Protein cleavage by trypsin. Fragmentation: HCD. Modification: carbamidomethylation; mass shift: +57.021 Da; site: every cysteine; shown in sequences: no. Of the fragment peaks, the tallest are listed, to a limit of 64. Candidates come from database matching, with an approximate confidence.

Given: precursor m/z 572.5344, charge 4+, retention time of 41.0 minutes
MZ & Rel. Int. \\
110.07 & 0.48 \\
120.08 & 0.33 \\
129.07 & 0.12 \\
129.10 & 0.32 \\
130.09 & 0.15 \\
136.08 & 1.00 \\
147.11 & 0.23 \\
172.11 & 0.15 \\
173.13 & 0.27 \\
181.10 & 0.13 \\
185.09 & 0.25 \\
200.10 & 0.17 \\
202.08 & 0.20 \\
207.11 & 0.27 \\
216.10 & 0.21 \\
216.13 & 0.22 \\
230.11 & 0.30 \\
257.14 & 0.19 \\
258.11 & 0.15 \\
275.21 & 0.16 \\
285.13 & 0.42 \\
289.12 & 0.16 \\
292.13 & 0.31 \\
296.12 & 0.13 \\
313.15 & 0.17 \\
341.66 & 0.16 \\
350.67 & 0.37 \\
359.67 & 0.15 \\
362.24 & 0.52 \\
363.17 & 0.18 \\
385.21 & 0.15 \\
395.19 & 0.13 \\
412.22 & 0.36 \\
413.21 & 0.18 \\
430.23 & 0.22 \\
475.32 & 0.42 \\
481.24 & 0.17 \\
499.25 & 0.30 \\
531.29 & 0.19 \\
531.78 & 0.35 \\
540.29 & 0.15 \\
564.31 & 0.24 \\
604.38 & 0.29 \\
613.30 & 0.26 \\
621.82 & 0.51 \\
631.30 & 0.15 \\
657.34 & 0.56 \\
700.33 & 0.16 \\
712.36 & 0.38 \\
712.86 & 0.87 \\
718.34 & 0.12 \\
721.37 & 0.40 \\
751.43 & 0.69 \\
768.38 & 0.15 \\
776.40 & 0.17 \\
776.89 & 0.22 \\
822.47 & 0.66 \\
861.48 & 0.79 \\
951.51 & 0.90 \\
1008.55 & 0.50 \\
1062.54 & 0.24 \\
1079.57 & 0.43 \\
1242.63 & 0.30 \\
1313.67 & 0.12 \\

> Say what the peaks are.
y1 +K: 147.11
y2 +K: 275.21
y3 +S: 362.24
y4 +I: 475.32
y6 +FE: 751.43
y7 +A: 822.47
y8 +E: 951.51
y9 +Q: 1079.57
y9++: 540.29
y10 +Y: 1242.63
y10++: 621.82
y11 +A: 1313.67
y11++: 657.34
y12++ +Q: 721.37
b2 +QT: 230.11
b4 +TV: 430.23
b6 +SN: 631.30
b7 +S: 718.34
y1-H2O: 129.10
y1-NH3: 130.09
y9-NH3: 1062.54
y9-H2O++: 531.29
y9-NH3++: 531.78
y12-H2O++: 712.36
y12-NH3++: 712.86
y13-H2O++: 776.40
y13-NH3++: 776.89
b3-H2O: 313.15
b4-H2O: 412.22
b4-NH3: 413.21
b5-H2O: 499.25
b6-H2O: 613.30
b7-H2O: 700.33
int(QA-CO): 172.11
int(QA): 200.10
int(SN): 202.08
int(SQ): 216.10
int(SK): 216.13
int(QE): 258.11
int(SNS): 289.12
int(YQ): 292.13
int(QAY): 363.17
imm(F): 120.08
imm(Y): 136.08

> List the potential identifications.
QTTVSNSQQAYQEAFEISKK [0.99]

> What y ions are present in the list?
y1, y2, y3, y4, y6, y7, y8, y9, y10, y11 and y12.

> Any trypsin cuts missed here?
The peptide has 1, after K19.

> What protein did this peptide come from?
14-3-3 protein beta/alpha (YWHAB, P31946, Homo sapiens), residues 141 to 160 (other genes whose proteins hold it: 1).